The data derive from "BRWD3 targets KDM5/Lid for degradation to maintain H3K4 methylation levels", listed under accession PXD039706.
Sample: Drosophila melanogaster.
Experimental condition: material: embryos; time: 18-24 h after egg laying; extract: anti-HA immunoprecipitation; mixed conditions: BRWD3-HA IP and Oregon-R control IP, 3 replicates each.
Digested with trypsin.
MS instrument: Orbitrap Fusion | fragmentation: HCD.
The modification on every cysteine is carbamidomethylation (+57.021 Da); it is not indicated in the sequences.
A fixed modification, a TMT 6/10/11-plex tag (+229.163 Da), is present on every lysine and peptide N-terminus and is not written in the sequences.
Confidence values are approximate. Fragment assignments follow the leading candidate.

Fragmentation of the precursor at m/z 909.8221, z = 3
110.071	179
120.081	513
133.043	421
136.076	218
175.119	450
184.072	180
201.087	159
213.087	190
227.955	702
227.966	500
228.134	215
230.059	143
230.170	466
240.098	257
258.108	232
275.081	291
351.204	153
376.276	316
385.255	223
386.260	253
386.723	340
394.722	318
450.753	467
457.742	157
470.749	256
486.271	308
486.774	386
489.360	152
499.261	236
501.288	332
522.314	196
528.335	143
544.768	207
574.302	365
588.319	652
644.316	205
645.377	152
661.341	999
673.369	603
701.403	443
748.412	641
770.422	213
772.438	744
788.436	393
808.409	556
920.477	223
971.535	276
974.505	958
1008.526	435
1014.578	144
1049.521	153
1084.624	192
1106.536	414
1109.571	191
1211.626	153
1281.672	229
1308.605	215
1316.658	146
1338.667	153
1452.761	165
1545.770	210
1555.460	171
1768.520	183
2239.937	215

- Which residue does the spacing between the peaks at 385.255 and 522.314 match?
  The gap equals 137.059 and corresponds to histidine (H), which has a residue mass of 137.059.

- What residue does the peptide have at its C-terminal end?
  It is arginine (R).

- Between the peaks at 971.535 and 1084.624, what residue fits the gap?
  A residue mass of 113.084, that of leucine or isoleucine (L/I), matches the observed gap of 113.089.

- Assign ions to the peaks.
  175.12 = y1+; 385.26 = y3+; 522.31 = y4+; 748.41 = y6+; 974.51 = y8+; 1316.66 = y11+; 574.30 = b3+; 673.37 = b4+; 772.44 = b5+; 971.54 = b7+; 1084.62 = b8+; 1211.63 = b20-H2O++; 645.38 = a4+; 110.07 = imm(H); 230.17 = tag ion

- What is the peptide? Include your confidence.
  TDQVVQALVDLINDPEPEHPLR, 0.99

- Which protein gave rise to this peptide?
  Ubiquitin-conjugating enzyme E2-18 kDa (Ubc10, Q7K738), residues 101 to 122.

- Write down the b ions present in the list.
  b3, b4, b5, b7 and b8.

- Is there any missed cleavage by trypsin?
  There are none.